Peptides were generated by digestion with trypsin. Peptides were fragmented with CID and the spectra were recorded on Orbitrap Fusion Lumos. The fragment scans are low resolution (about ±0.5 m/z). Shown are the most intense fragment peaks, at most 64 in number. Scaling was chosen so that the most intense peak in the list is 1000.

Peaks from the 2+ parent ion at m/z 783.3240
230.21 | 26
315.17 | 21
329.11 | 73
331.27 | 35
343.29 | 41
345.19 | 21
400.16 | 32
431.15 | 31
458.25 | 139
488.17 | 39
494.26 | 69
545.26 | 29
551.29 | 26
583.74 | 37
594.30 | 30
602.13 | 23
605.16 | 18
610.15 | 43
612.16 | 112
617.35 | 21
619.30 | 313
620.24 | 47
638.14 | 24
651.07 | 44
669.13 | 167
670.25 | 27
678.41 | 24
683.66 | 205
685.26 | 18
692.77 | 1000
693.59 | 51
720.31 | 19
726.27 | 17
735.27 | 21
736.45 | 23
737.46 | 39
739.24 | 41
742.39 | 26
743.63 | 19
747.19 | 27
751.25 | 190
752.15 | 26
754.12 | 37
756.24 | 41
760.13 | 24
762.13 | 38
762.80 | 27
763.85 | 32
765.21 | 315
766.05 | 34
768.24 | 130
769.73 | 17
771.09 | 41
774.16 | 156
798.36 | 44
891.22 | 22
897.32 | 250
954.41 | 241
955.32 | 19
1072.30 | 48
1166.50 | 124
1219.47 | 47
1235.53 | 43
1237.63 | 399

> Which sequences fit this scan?
[TMT6plex]-TYGGC[Carbamidomethyl]EGPDAM[Oxidation]Y (99%)

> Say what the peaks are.
b10 = 1237.63; b6 = 897.32; b7 = 954.41; b5-NH3 = 751.25; y6 = 669.13; p-H2O 2+ = 774.16; b5 = 768.24; b9 = 1166.50; y5 = 612.16; y2 = 329.11; b2 = 494.26; y10 = 1072.30; b10-H2O = 1219.47; y7 = 798.36; y11 = 1235.53; b1 = 331.27; y3 = 400.16; y5-H2O = 594.30; y6 isotope = 670.25; b5-NH3 isotope = 752.15; b3 = 551.29; b7 isotope = 955.32

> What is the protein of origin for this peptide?
Elongin-C (Eloc, P83941), residues 7 to 18; it is shared, with other genes numbering 6.

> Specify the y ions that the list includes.
y2, y3, y5, y6, y7, y10 and y11.

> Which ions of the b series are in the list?
b1, b2, b3, b5, b6, b7, b9 and b10.

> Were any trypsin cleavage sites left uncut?
Missed cleavages: none.